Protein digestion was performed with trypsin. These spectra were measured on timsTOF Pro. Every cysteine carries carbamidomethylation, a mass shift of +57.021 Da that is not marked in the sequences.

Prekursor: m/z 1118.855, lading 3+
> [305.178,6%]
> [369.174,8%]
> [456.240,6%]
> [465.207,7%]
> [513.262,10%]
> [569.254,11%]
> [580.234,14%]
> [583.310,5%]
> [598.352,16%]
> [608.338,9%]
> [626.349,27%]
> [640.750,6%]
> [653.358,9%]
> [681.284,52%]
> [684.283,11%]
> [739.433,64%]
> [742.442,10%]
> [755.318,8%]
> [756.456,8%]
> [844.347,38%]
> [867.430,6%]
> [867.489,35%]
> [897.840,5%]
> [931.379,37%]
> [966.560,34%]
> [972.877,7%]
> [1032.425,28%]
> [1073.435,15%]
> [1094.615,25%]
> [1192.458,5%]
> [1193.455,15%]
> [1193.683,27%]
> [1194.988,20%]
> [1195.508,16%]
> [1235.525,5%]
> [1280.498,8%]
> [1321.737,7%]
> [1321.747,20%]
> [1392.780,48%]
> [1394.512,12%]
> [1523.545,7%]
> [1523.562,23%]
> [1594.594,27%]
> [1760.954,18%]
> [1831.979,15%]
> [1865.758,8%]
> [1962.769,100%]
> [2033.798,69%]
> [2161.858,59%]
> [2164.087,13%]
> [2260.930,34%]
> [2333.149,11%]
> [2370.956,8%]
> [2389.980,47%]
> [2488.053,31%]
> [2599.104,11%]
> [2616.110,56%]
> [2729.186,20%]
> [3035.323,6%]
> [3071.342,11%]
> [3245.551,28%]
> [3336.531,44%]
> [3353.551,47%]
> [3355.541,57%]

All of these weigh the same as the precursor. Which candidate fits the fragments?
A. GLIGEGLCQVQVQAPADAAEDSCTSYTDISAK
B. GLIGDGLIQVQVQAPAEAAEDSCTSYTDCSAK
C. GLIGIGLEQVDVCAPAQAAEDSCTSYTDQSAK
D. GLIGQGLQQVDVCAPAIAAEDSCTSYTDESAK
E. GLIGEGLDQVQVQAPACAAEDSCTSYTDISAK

Pick B, GLIGDGLIQVQVQAPAEAAEDSCTSYTDCSAK.

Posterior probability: 0.99
Fragment matches:
y3 305.178
int. APAE 369.174
b5 456.240
y4 465.207
b6 513.262
int. PAEAAE 569.254
y5 580.234
a7 598.352
b7-H2O 608.338
b7 626.349
y6 681.284
b8 739.433
y7 844.347
b9 867.489
y16++ 897.840
y8 931.379
b10 966.560
y18-H2O++ 972.877
y9 1032.425
b11 1094.615
y10 1192.458
b12 1193.683
y22++ 1194.988
y23-H2O++ 1235.525
b13 1321.747
b14 1392.780
y12 1394.512
y13 1523.562
y14 1594.594
b18 1760.954
b19 1831.979
y18 1962.769
y19 2033.798
y20 2161.858
y21 2260.930
y22-H2O 2370.956
y23 2488.053
y24-NH3 2599.104
y24 2616.110
y25 2729.186
y29 3071.342